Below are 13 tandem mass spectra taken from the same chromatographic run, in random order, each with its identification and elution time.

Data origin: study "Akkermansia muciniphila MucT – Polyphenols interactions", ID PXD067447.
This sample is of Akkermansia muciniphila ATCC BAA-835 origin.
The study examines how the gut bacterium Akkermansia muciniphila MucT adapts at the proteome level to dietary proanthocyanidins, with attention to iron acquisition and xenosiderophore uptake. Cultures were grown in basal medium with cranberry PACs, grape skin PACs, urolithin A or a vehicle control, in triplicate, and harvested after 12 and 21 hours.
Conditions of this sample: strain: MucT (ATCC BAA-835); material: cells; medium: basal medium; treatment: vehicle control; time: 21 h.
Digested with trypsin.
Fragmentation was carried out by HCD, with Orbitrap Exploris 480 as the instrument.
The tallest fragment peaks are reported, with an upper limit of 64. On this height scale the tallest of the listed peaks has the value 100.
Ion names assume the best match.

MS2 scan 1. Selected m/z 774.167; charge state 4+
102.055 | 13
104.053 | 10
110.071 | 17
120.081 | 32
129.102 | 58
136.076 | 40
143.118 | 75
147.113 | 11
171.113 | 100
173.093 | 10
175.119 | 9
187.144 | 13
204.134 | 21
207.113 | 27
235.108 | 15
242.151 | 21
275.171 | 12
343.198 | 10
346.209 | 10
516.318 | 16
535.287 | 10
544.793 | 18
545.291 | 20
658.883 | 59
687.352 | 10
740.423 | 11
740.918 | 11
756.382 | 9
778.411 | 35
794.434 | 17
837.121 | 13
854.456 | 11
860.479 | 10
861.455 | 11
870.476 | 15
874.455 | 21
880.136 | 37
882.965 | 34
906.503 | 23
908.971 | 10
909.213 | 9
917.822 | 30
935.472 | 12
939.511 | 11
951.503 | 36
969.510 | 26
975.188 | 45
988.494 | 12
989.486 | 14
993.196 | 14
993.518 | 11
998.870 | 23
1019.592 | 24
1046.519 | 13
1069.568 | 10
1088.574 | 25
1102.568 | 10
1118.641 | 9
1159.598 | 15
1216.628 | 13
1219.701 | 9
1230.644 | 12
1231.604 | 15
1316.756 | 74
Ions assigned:
102.055	E immonium
120.081	F immonium
129.102	y_1-H2O
136.076	Y immonium
143.118	a_2
147.113	y_1
171.113	b_2
173.093	internal AT
204.134	y_2
242.151	b_3
275.171	y_3
343.198	b_4
346.209	y_4
516.318	y_6
535.287	b_10++
658.883	y_13++
740.423	y_14++
778.411	y_8
837.121	y_23+++
854.456	y_16++
874.455	y_17-NH3++
880.136	y_24+++
882.965	y_17++
906.503	y_9
917.822	y_25+++
939.511	y_18++
951.503	y_26+++
975.188	y_27+++
988.494	b_18++
998.870	y_28+++
1019.592	y_10
1069.568	b_10
1118.641	y_11
1216.628	b_11
1219.701	y_12
1316.756	y_13
ID: VAATLEEARQFIGNNYPTVLKFDGLAAGK (99%)
Elution time: 42.7 minutes

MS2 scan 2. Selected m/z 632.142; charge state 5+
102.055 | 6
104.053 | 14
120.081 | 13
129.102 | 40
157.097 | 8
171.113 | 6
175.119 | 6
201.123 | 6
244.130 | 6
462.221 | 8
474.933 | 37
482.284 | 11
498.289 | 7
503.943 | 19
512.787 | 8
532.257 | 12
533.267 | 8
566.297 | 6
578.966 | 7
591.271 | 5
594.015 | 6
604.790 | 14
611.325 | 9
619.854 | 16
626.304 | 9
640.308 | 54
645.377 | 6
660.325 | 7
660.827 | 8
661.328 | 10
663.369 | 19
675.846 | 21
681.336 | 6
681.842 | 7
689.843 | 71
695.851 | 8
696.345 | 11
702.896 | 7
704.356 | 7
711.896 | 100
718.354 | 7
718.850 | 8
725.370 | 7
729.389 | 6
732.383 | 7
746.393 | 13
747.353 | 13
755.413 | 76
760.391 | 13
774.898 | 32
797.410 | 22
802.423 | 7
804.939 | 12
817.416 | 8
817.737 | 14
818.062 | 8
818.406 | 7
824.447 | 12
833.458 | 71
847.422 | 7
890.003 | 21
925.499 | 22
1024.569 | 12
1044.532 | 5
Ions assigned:
102.055	E immonium
104.053	M immonium
120.081	F immonium
129.102	internal GV-CO
157.097	internal GV
171.113	internal AV
175.119	y_1
244.130	internal KD
474.933	y_12+++
482.284	y_4
498.289	internal PSTLV
503.943	y_13+++
512.787	y_8++
532.257	b_5
578.966	b_17+++
604.790	b_11++
611.325	y_5
619.854	y_10++
640.308	b_12++
663.369	y_11++
681.336	b_13-NH3++
681.842	b_13-NH3++ M+1
689.843	b_13++
702.896	y_12-H2O++
711.896	y_12++
747.353	b_7
755.413	y_13++
774.898	b_15++
797.410	y_6
804.939	y_14++
824.447	y_15-H2O++
833.458	y_15++
890.003	y_16++
925.499	y_7
1024.569	y_8
ID: KSQGMSQKDFAAVLGVSPSTLVKWEHGLR (99%)
Elution time: 37.2 minutes

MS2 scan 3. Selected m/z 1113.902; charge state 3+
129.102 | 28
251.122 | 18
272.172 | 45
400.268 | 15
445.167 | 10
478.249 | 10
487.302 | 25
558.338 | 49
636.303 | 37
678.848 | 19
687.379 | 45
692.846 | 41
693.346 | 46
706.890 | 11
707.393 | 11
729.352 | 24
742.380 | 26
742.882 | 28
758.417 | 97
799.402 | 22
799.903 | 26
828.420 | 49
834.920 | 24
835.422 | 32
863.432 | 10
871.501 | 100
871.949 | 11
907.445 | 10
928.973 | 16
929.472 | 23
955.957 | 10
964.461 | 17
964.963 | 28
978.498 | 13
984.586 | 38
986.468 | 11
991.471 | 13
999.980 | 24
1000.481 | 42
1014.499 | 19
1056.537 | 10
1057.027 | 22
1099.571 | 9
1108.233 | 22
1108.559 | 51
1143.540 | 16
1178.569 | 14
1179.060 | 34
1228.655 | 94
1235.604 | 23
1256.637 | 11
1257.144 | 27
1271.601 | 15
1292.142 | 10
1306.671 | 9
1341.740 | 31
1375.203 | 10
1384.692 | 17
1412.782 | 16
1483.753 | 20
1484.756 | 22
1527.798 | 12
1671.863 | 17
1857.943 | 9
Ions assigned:
251.122	a_2
272.172	y_2
400.268	y_3
478.249	b_4
487.302	y_4
558.338	y_5
636.303	b_10++
687.379	y_6
692.846	b_11++
693.346	b_11++ M+1
706.890	y_13++
707.393	y_13++ M+1
729.352	b_6
742.380	b_12++
742.882	b_12++ M+1
758.417	y_7
799.402	b_13++
799.903	b_13++ M+1
828.420	b_7
834.920	b_14++
835.422	b_14++ M+1
863.432	b_15++
871.501	y_8
871.949	y_17++
928.973	y_18++
929.472	y_18++ M+1
964.461	b_17++
964.963	b_17++ M+1
978.498	y_19++
984.586	y_9
991.471	b_18-NH3++
999.980	b_18++
1000.481	b_18++ M+1
1014.499	b_8
1108.233	prec-NH3+++
1108.559	prec-NH3+++ M+1
1143.540	b_9
1228.655	y_11
1256.637	y_23++
1257.144	y_23++ M+1
1271.601	b_10
1341.740	y_12
1384.692	b_11
1412.782	y_13
1483.753	b_12
1484.756	b_12 M+1
1527.798	y_14
1671.863	y_16
ID: MFKANHVWEQLVNAGSDAIDEIIAEASKPR (99%)
Elution time: 56.0 minutes

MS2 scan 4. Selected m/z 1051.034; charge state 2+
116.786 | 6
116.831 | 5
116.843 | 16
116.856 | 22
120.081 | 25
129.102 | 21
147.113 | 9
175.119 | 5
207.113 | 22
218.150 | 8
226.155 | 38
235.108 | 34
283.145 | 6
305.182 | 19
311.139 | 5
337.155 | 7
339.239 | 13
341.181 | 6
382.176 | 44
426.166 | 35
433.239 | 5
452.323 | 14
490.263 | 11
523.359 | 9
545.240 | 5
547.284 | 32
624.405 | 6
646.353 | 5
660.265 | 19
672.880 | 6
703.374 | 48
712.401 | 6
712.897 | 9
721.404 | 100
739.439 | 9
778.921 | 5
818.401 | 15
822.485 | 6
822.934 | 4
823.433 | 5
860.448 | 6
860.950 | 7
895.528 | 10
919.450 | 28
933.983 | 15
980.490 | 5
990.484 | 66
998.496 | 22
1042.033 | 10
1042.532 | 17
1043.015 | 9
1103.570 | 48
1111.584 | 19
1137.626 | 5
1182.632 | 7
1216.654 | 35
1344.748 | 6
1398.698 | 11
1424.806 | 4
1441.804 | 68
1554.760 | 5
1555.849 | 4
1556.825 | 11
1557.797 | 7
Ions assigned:
120.081	F immonium
129.102	y_1-H2O
147.113	y_1
207.113	a_2
218.150	y_2
226.155	internal PK
235.108	b_2
283.145	internal FY-CO
305.182	y_3
311.139	internal FY
339.239	internal PKL
341.181	internal DPK
382.176	b_3
426.166	internal FYD
433.239	y_4
452.323	internal PKLI
490.263	y_5
523.359	internal PKLIA
545.240	b_4
547.284	y_6
624.405	internal PKLIAT
646.353	y_7
660.265	b_5
672.880	y_14++
703.374	y_8
712.401	y_15-H2O++
712.897	y_15-NH3++
721.404	y_15++
778.921	y_16++
818.401	y_9
860.448	y_17++
860.950	y_17++ M+1
919.450	y_10
933.983	y_18++
980.490	b_8-H2O
990.484	y_11
998.496	b_8
1042.033	prec-H2O++
1042.532	prec-H2O++ M+1
1103.570	y_12
1111.584	b_9
1216.654	y_13
1344.748	y_14
1398.698	b_12
1441.804	y_15
1556.825	y_16
ID: SFFYDPKLIATDGVGGQSAK (99%)
Elution time: 32.3 minutes

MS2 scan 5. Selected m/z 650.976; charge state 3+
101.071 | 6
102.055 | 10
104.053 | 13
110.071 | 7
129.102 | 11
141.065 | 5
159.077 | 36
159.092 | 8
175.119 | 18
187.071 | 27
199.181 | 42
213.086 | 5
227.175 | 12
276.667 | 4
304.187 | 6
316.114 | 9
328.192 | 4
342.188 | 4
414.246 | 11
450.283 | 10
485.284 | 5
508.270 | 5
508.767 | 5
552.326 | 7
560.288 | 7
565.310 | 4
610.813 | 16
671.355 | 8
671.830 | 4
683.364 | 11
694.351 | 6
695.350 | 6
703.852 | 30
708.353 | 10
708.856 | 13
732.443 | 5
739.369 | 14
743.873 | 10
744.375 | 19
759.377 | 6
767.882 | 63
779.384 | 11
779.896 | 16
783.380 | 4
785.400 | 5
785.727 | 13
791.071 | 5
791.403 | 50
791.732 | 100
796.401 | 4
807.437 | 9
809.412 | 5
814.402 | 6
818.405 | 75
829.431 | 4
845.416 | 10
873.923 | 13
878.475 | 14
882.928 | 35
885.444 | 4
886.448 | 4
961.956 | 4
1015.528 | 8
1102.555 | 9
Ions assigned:
102.055	E immonium
159.077	a_2
159.092	W immonium
175.119	y_1
187.071	b_2
316.114	b_3
414.246	y_4
485.284	y_5
560.288	y_9++
610.813	y_10++
703.852	y_11++
739.369	y_12++
767.882	y_13++
783.380	y_7-NH3
818.405	y_14++
873.923	y_15-H2O++
882.928	y_15++
ID: DAETGAWTYREWAPAAR (99%)
Another precursor seems to contribute: LLPLRNAMMAAGQQSHALEDFKR (4+, m/z 650.09): b_2 227.175, y_3 450.283, y_4 565.310, y_5 694.351, y_6 807.437, y_7 878.475, y_8 1015.528
Elution time: 30.5 minutes

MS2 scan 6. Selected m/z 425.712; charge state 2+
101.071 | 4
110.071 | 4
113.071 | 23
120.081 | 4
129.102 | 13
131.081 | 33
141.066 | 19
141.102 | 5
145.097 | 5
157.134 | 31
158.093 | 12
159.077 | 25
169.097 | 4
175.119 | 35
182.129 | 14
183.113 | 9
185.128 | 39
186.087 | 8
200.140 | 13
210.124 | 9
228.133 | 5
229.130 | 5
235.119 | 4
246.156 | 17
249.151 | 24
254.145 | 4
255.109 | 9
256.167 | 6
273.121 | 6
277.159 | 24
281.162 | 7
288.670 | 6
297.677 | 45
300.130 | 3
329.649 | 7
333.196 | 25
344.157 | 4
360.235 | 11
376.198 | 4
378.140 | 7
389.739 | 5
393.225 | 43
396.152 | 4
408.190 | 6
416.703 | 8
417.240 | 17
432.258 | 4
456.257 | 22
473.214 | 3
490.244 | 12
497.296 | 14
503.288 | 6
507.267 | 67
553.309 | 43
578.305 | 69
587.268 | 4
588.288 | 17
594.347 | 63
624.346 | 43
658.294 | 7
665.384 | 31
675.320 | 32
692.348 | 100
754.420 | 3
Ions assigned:
120.081	F immonium
131.081	a_2
141.066	b_2-H2O
158.093	y_1-NH3
159.077	b_2
175.119	y_1
186.087	internal NA
229.130	y_2-NH3
246.156	y_2
255.109	b_3-H2O
273.121	b_3
300.130	internal NAN
344.157	b_4
376.198	y_3-NH3
393.225	y_3
416.703	prec-H2O++
490.244	y_4-NH3
507.267	y_4
578.305	y_5
658.294	b_7-H2O
675.320	y_6-NH3
692.348	y_6
ID: GTNANFAR (99%)
Elution time: 9.8 minutes

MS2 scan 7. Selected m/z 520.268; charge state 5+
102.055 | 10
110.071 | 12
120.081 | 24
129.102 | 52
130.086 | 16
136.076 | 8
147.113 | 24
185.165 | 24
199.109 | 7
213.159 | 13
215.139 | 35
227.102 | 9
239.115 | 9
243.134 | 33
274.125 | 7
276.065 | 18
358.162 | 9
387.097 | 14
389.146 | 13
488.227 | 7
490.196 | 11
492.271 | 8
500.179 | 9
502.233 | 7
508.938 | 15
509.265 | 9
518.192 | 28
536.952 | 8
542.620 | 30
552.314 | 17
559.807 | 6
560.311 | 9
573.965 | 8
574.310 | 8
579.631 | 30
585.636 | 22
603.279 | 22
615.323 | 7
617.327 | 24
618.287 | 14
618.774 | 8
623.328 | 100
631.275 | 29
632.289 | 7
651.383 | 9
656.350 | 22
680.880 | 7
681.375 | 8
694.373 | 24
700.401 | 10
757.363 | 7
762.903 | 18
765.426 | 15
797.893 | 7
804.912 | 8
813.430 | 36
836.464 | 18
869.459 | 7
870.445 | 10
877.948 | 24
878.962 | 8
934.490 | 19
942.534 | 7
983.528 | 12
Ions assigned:
102.055	E immonium
110.071	H immonium
120.081	F immonium
129.102	y_1-H2O
130.086	y_1-NH3
136.076	Y immonium
147.113	y_1
185.165	internal LV-CO
213.159	internal LV
215.139	a_2
239.115	internal TH
243.134	b_2
276.065	internal DGC
358.162	b_3
389.146	internal DGCL
490.196	a_5
492.271	y_8++
500.179	b_5-H2O
508.938	y_12+++
518.192	b_5
542.620	y_13+++
552.314	y_4
585.636	y_14+++
603.279	a_6
623.328	y_15+++
631.275	b_6
651.383	y_5
656.350	y_16+++
694.373	y_11++
762.903	y_12++
765.426	y_6
804.912	y_13-NH3++
813.430	y_13++
836.464	y_7
877.948	y_14++
934.490	y_15++
983.528	y_8
ID: LEDGCLVLETHFEKFANVNYKK (99%)
Elution time: 33.9 minutes

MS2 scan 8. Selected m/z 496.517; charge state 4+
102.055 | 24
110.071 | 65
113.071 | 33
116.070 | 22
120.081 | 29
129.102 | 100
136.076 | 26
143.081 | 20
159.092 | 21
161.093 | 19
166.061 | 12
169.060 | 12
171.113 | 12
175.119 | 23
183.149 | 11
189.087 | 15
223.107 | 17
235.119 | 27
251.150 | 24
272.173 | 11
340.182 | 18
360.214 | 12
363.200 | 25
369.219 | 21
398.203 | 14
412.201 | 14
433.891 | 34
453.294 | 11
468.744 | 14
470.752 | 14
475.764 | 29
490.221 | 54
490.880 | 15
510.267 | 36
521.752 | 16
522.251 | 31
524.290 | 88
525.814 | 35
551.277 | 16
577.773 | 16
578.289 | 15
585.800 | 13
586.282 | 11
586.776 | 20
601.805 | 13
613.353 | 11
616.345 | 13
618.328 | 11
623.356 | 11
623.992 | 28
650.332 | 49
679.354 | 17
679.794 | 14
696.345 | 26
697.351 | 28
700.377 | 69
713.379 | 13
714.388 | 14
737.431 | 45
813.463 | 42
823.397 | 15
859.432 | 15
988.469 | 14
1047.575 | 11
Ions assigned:
102.055	E immonium
110.071	H immonium
120.081	F immonium
136.076	Y immonium
175.119	y_1
251.150	b_2
412.201	b_7++
468.744	b_8++
475.764	y_7++
524.290	y_8++
585.800	b_10++
623.992	y_15+++
700.377	y_5
813.463	y_6
823.397	b_7
1047.575	y_8
ID: LHKDEEALPHISYKFR (99%)
Elution time: 21.5 minutes

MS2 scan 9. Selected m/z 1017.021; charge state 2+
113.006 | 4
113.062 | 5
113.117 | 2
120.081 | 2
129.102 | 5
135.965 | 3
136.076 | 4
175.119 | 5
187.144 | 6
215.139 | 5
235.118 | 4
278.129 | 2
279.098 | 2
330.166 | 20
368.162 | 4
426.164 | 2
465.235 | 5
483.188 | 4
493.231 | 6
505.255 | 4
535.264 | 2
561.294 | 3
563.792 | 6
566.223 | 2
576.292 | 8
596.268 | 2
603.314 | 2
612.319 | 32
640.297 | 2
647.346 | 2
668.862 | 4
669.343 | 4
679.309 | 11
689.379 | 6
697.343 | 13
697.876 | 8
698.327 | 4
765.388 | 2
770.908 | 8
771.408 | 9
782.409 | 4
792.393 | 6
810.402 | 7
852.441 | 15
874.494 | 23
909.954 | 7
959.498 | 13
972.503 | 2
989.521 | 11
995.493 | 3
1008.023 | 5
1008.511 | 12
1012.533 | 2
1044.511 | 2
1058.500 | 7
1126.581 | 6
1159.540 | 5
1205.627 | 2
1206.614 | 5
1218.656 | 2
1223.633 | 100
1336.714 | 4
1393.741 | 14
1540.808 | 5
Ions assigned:
120.081	F immonium
136.076	Y immonium
175.119	y_1
187.144	a_2
215.139	b_2
235.118	internal PH
278.129	y_2
279.098	internal DY
330.166	b_3
368.162	internal YFG
426.164	internal DYF
465.235	a_4
483.188	internal DYFG
493.231	b_4
505.255	y_4
535.264	internal PHDGK
563.792	y_10++
576.292	y_5
603.314	y_11-H2O++
612.319	y_11++
640.297	b_5
668.862	y_12++
679.309	b_6-H2O
689.379	y_6
770.908	y_14++
771.408	y_14++ M+1
782.409	a_7
792.393	b_7-H2O
810.402	b_7
852.441	y_15++
874.494	y_8
909.954	y_16++
972.503	y_9-NH3
989.521	y_9
1008.023	prec-H2O++
1008.511	prec-NH3++
1044.511	b_9
1126.581	y_10
1159.540	b_10
1205.627	y_11-H2O
1206.614	y_11-NH3
1223.633	y_11
1336.714	y_12
1393.741	y_13
1540.808	y_14
ID: TLDYFGLPHDGKIANLCR (99%)
Elution time: 32.4 minutes

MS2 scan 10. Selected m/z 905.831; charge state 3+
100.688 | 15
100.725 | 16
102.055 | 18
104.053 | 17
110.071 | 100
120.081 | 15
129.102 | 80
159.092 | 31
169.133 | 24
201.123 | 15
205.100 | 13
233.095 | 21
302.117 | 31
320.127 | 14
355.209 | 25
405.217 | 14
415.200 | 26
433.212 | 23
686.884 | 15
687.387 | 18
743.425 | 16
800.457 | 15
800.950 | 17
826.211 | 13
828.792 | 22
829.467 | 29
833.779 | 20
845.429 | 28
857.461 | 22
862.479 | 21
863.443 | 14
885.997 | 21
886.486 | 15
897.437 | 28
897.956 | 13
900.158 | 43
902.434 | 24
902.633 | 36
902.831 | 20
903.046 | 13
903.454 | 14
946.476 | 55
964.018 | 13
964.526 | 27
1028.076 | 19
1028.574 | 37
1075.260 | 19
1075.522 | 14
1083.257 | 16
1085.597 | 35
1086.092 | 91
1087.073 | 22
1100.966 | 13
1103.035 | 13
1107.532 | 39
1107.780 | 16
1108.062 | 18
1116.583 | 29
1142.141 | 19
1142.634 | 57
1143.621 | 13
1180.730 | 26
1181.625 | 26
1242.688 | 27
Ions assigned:
104.053	M immonium
110.071	H immonium
120.081	F immonium
129.102	y_1-H2O
201.123	y_2-NH3
205.100	a_2
233.095	b_2
302.117	b_3-H2O
320.127	b_3
355.209	y_3
405.217	a_4
415.200	b_4-H2O
433.212	b_4
686.884	b_12++
687.387	b_12++ M+1
800.457	b_14++
845.429	y_9
900.158	prec-NH3+++
903.454	b_8
946.476	y_10
964.018	y_19++
964.526	b_18++
1028.076	y_20++
1028.574	y_20++ M+1
1085.597	y_21++
1116.583	y_12
1142.141	y_22++
ID: MTSLIDKNTRLVVQGITGSAGAFHAK (99%)
Elution time: 33.1 minutes

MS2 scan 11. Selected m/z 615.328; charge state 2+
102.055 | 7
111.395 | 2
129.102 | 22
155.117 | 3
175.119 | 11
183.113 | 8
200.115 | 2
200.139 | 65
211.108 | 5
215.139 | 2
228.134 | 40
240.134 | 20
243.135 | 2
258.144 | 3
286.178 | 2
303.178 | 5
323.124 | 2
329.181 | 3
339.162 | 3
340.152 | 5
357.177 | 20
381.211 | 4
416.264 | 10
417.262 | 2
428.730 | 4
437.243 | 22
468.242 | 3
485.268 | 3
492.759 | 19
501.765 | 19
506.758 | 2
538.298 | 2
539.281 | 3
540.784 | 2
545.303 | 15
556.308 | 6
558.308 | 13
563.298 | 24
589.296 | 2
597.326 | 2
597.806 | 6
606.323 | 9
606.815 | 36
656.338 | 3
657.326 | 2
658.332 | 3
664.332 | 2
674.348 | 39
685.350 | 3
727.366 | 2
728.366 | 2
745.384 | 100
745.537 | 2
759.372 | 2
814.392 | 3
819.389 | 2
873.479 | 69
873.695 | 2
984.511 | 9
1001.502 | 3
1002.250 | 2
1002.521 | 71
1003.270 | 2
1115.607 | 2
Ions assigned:
102.055	E immonium
175.119	y_1
200.139	a_2
211.108	b_2-NH3
215.139	internal LE-CO
228.134	b_2
240.134	internal EK-H2O
243.135	internal LE
258.144	internal EK
303.178	y_2
329.181	a_3
340.152	b_3-NH3
357.177	b_3
416.264	y_3
428.730	y_7-NH3++
437.243	y_7++
468.242	b_4-NH3
485.268	b_4
492.759	y_8-H2O++
501.765	y_8++
538.298	b_5-H2O
539.281	b_5-NH3
545.303	y_4
556.308	b_5
558.308	y_9++
606.323	prec-H2O++
606.815	prec-NH3++
656.338	y_5-H2O
657.326	y_5-NH3
674.348	y_5
685.350	b_6
745.384	y_6
814.392	b_7
873.479	y_7
984.511	y_8-H2O
1002.521	y_8
1115.607	y_9
ID: NLEKAEELQR (99%)
Elution time: 12.1 minutes

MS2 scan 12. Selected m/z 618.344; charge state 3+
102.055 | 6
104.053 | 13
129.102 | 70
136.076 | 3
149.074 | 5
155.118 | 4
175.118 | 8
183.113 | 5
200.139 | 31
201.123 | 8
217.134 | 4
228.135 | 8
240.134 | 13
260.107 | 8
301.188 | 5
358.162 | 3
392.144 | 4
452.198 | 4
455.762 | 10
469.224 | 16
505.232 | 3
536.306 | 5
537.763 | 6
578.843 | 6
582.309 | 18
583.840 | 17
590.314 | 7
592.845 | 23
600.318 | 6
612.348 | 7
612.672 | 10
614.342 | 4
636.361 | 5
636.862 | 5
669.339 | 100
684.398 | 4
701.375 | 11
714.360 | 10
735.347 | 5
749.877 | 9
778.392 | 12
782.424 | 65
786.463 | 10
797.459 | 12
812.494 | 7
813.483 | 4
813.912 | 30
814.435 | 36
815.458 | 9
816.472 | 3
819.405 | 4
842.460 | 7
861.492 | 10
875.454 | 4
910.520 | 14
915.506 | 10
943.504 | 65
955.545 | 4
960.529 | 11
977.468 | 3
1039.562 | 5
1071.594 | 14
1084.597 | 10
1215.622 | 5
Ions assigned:
102.055	E immonium
104.053	M immonium
136.076	Y immonium
175.118	y_1
183.113	internal SL-H2O
201.123	internal SL
260.107	b_2
452.198	y_3-NH3
455.762	y_7++
469.224	y_3
536.306	b_9++
582.309	y_4
583.840	b_10-H2O++
592.845	b_10++
612.672	prec-NH3+++
614.342	b_5
636.361	b_11++
636.862	b_11++ M+1
669.339	y_5
701.375	b_6
782.424	y_6
797.459	y_13++
861.492	y_14++
910.520	y_7
915.506	a_8
943.504	b_8
1039.562	y_8
1071.594	b_9
ID: MQVRVSLEKLSLYMR (99%)
Another precursor seems to contribute: NIAGPWMELKNPCVGPK (3+, m/z 618.65): b_2 228.135, y_3 301.188, y_6 600.318, y_7 714.360, y_8 842.460, y_9 955.545, y_11 1215.622
Elution time: 33.5 minutes

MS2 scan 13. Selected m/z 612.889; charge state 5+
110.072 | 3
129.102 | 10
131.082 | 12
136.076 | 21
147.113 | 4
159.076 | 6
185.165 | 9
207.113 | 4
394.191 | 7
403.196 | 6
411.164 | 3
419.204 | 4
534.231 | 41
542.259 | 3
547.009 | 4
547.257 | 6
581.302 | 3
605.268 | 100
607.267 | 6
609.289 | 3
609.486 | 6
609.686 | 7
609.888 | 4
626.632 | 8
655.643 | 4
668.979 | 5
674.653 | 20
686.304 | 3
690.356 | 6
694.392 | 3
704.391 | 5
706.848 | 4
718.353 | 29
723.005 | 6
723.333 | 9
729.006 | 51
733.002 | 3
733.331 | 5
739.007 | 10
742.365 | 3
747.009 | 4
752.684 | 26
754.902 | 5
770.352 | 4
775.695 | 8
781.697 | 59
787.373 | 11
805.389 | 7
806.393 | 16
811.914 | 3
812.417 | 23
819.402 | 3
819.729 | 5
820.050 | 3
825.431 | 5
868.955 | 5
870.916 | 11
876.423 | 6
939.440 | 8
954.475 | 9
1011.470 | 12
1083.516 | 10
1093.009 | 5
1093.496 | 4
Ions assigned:
110.072	H immonium
129.102	y_1-H2O
131.082	internal SA-CO
136.076	Y immonium
147.113	y_1
159.076	internal SA
394.191	b_7-H2O++
403.196	b_7++
411.164	internal GSHE
419.204	b_3
534.231	b_4
542.259	y_8++
581.302	y_4
605.268	b_5
609.289	prec-H2O^5
609.486	prec-NH3^5
609.686	prec-NH3^5 M+1
609.888	prec-NH3^5 M+2
626.632	y_16+++
655.643	y_17+++
674.653	y_18+++
690.356	a_6
694.392	y_5
706.848	y_11++
718.353	b_6
729.006	y_19+++
742.365	y_12++
752.684	y_20+++
781.697	y_21+++
787.373	b_7-H2O
805.389	b_7
806.393	y_14++
825.431	y_6
870.916	y_15++
876.423	b_8
939.440	y_16++
954.475	y_7
1011.470	y_18++
1083.516	y_8
1093.009	y_19++
ID: RFDDALSAYGSHEGAASNKEEMLRYDK (99%)
Elution time: 23.6 minutes